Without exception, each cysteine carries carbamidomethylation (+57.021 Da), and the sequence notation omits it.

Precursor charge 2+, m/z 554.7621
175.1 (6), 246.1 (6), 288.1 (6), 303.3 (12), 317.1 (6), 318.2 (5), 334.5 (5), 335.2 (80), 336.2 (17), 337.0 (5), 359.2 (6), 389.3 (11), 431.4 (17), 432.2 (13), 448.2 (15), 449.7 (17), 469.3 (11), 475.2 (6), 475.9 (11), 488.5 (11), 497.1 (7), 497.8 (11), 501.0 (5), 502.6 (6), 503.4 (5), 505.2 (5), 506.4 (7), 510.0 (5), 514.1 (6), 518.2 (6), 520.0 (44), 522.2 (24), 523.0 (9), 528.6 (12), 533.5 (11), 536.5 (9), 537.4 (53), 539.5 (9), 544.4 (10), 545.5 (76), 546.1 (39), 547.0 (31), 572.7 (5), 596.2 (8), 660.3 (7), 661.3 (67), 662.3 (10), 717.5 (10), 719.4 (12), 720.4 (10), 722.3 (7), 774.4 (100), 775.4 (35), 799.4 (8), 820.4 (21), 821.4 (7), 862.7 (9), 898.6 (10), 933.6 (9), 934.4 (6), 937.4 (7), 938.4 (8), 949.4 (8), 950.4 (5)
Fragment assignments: [(175.1, "y1"), (303.3, "y2"), (432.2, "y3"), (661.3, "y5"), (774.4, "y6"), (937.4, "y7"), (469.3, "y7^2"), (497.8, "y8^2"), (335.2, "b3"), (448.2, "b4"), (934.4, "b8"), (317.1, "b3-H2O"), (660.3, "b6-NH3"), (545.5, "parent-H2O^2"), (662.3, "y5+i"), (775.4, "y6+i")]
Possible identities:
- NGYLNDEQR - very strong
PTMs: none
Formula: C45H69N15O18
Matched intensity: 45%
Backbone bonds with an ion: 7 of 8
Measured neutral mass: 1107.510 Da
Order taken from the database: N5-D6

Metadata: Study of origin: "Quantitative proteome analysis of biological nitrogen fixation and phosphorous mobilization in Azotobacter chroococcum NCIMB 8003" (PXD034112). Label-free quantitative proteomics of the free-living diazotroph Azotobacter chroococcum grown under nitrogen-fixing (diazotrophic) and/or phosphorus-mobilizing conditions. Cells were sampled at matched growth and consumption rates to compare proteome changes between conditions. The dataset was later reanalysed to test how statistical methods affect functional enrichment. Sample conditions: organism: Azotobacter chroococcum; strain: NCIMB 8003; material: cells. Protease used: trypsin. The instrument in this experiment was Orbitrap Fusion; ions were fragmented by CID. Fragments were measured at unit resolution, so match them within 0.5 m/z.